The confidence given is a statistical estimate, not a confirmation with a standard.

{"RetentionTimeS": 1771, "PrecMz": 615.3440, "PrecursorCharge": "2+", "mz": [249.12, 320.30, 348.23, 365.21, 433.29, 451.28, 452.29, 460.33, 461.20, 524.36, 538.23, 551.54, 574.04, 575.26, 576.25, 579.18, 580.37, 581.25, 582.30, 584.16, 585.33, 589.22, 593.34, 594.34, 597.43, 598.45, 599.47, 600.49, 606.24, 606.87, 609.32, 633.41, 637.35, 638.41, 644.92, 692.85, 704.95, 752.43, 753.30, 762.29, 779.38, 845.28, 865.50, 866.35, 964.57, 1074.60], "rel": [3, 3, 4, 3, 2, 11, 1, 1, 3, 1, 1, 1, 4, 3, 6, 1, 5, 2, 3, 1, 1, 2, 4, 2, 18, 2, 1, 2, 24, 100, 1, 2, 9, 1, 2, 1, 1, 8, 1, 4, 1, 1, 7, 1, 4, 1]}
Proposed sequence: QHVIDGEK(+304.21), probability 0.99
Molecular formula: C47[13C]7H89N13[15N]2O17; Calculated monoisotopic mass: 1228.6736 Da; Matched intensity: 40%; Backbone bonds with an ion: 6 of 7; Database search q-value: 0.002; Protein match: Proliferation-associated protein 2G4 (PA2G4, Q9UQ80); Position in protein: 192-199; Organism: Homo sapiens; Measured neutral mass: 1228.673 Da
Ions assigned: 249.12 is b2-NH3; 348.23 is b3-NH3; 365.21 is b3; 451.28 is y1; 452.29 is y1 isotope; 461.20 is b4-NH3; 576.25 is b5-NH3; 580.37 is y2; 581.25 is y2 isotope; 593.34 is b5; 594.34 is b5 isotope; 606.24 is prec-H2O^2+; 637.35 is y3; 638.41 is y3 isotope; 752.43 is y4; 753.30 is y4 isotope; 762.29 is b7-NH3; 779.38 is b7; 865.50 is y5; 866.35 is y5 isotope; 964.57 is y6

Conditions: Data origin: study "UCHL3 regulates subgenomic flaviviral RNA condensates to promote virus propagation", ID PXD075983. Sample species: Homo sapiens. Conditions of this sample: strain: HEK293; material: streptavidin pulldown of cell lysate; extract: biotinylated proteins (BASU proximity labelling, streptavidin enrichment); mixed conditions: ZIKV sfRNA-BoxB or control RNA motif, Zika virus or mock infection. enzyme=trypsin. The instrument in this experiment was Q Exactive HF; ions were fragmented by CID. Fragment masses are of low resolution, good to about 0.5 m/z.